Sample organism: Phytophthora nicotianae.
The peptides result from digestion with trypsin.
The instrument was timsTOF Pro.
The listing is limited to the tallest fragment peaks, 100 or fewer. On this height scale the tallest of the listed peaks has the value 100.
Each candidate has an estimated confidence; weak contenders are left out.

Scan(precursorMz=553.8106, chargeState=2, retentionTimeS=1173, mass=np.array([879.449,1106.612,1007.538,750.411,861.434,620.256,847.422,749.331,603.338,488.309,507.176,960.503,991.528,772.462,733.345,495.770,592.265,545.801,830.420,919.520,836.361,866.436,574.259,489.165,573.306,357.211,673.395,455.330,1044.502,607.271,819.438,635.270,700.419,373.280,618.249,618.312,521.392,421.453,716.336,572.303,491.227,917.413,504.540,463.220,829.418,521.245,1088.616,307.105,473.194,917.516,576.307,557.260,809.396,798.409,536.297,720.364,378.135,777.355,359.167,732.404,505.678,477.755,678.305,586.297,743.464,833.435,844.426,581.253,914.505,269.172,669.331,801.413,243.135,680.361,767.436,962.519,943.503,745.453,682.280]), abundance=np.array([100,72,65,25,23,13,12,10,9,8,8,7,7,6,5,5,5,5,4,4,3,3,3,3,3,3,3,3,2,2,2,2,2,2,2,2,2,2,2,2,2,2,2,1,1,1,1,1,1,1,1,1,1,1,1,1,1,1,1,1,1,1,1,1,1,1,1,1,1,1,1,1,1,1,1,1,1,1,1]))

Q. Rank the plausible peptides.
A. VKEFDDIIK (very high)

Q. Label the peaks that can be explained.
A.
357.211: b3
373.280: y3
488.309: y4
495.770: y8-NH3²⁺
507.176: int EFDD
603.338: y5
716.336: b6-H2O
732.404: y6-H2O
750.411: y6
829.418: b7-H2O
847.422: b7
861.434: y7-H2O
879.449: y7
960.503: b8
1007.538: y8
1106.612: prec